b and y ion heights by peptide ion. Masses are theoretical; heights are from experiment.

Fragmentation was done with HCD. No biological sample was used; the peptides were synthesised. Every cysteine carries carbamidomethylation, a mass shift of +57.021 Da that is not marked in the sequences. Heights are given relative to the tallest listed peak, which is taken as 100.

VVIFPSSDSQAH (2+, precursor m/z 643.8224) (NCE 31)
[1088.50,12] y10
[975.42,22] y9
[828.35,73] y8
[731.30,12] y7
[644.26,6] y6
[643.38,100] b6
[557.23,2] y5
[488.21,12] y9^2+
[459.30,3] b4
[442.20,7] y4
[414.68,40] y8^2+
[355.17,2] y3
[312.23,35] b3
[227.11,3] y2
[199.14,62] b2
[156.08,6] y1

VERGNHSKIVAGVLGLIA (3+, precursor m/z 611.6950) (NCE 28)
[815.97,96] b16^2+
[802.98,2] y16^2+
[759.43,100] b15^2+
[730.92,12] b14^2+
[693.34,2] b6
[674.38,13] b13^2+
[624.84,3] b12^2+
[596.33,2] b11^2+
[560.81,2] b10^2+
[203.14,19] y2

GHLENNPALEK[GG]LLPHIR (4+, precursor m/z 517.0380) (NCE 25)
[1075.52,1] b10
[946.47,2] b9
[833.39,9] b8
[814.97,2] y13^2+
[772.41,2] b13^2+
[748.48,9] y6
[715.87,4] b12^2+
[700.92,37] y11^2+
[665.30,83] b6
[659.33,2] b11^2+
[652.40,20] y10^2+
[635.40,12] y5
[624.35,3] y15^3+
[616.88,100] y9^2+
[560.34,21] y8^2+
[551.26,14] b5
[538.26,2] b10^2+
[522.31,68] y4
[495.81,14] y7^2+
[473.74,3] b9^2+
[467.62,39] y11^3+
[437.21,6] b4
[425.26,4] y3
[417.20,10] b8^2+
[411.59,5] y9^3+
[381.68,23] b7^2+
[374.75,1] y6^2+
[333.15,14] b6^2+
[318.20,3] y5^2+
[308.17,5] b3
[288.20,2] y2
[261.66,16] y4^2+
[195.09,9] b2
[175.12,4] y1

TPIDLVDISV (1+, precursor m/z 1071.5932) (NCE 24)
[954.51,21] b9
[867.48,100] b8
[760.41,2] y7
[754.40,58] b7
[645.38,2] y6
[639.37,44] b6
[540.30,21] b5
[427.22,6] b4
[312.19,2] b3

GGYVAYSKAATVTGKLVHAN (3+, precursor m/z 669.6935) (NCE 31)
[1181.66,9] y12
[1168.60,4] b12
[1110.63,10] y11
[1069.53,8] b11
[1039.59,12] y10
[968.48,9] b10
[938.54,13] y9
[902.49,9] b18^2+
[897.45,5] b9
[865.48,22] y17^2+
[839.47,46] y8
[833.96,8] b17^2+
[815.95,85] y16^2+
[784.43,5] b16^2+
[780.43,43] y15^2+
[738.43,26] y7
[698.90,32] y14^2+
[698.31,3] b7
[681.40,6] y6
[655.38,16] y13^2+
[635.33,2] b13^2+
[611.28,6] b6
[591.34,8] y12^2+
[555.82,3] y11^2+
[553.31,14] y5
[535.27,5] b11^2+
[520.30,3] y10^2+
[469.77,6] y9^2+
[449.23,5] b9^2+
[448.22,21] b5
[440.23,12] y4
[377.18,27] b4
[369.72,6] y7^2+
[341.21,2] y6^2+
[341.16,37] y3
[278.11,100] b3
[204.10,17] y2
[133.06,21] y1
[115.05,2] b2

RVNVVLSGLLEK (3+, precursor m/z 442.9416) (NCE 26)
[858.53,3] y8
[825.49,2] b8
[759.46,63] y7
[681.44,8] b6
[646.38,48] y6
[568.36,47] b5
[559.34,16] y5
[502.32,3] y4
[469.29,100] b4
[389.24,8] y3
[380.23,3] y7^2+
[370.22,21] b3
[323.69,3] y6^2+
[284.68,5] b5^2+
[276.16,5] y2
[147.11,5] y1